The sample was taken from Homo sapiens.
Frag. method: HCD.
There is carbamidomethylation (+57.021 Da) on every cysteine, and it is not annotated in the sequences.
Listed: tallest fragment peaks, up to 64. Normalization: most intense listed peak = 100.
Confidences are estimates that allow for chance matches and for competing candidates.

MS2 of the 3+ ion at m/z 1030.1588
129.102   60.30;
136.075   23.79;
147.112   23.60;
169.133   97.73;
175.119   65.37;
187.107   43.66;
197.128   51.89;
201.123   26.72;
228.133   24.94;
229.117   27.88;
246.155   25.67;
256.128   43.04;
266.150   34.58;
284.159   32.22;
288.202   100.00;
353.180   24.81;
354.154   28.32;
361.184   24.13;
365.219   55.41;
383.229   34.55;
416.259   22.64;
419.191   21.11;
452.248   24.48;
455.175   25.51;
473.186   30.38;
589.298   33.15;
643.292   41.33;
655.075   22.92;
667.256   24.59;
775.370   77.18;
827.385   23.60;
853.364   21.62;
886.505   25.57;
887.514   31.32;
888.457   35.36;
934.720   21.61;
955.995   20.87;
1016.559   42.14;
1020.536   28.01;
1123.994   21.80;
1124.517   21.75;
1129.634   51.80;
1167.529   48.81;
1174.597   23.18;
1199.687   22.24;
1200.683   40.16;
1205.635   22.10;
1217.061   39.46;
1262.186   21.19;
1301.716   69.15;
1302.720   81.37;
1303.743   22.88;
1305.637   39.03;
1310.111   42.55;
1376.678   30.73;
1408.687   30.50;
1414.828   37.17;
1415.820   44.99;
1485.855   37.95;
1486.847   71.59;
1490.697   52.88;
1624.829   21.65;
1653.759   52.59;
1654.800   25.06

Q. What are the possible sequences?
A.
#1 SSVPVSVVSDSYDIYNACEKIWGEDLR (98%)

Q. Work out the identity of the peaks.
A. {"y1": 175.119, "y2": 288.202, "y5": 589.298, "y6": 775.370, "y7": 888.457, "y8": 1016.559, "y10": 1305.637, "y11": 1376.678, "y12": 1490.697, "y13": 1653.759, "y13^2+": 827.385, "y18^2+": 1123.994, "y19^2+": 1167.529, "y20^2+": 1217.061, "y22^2+": 1310.111, "b3-H2O": 256.128, "b4-H2O": 353.180, "b5-H2O": 452.248, "int. SVP-H2O": 266.150, "int. SVP": 284.159, "int. SVPV": 383.229, "imm Y": 136.075}

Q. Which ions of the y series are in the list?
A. y1, y2, y5, y6, y7, y8, y10, y11, y12, y13, y18, y19, y20 and y22.

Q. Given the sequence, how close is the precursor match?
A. m/z calculated: 1030.1571. Resulting error: +1.6 ppm.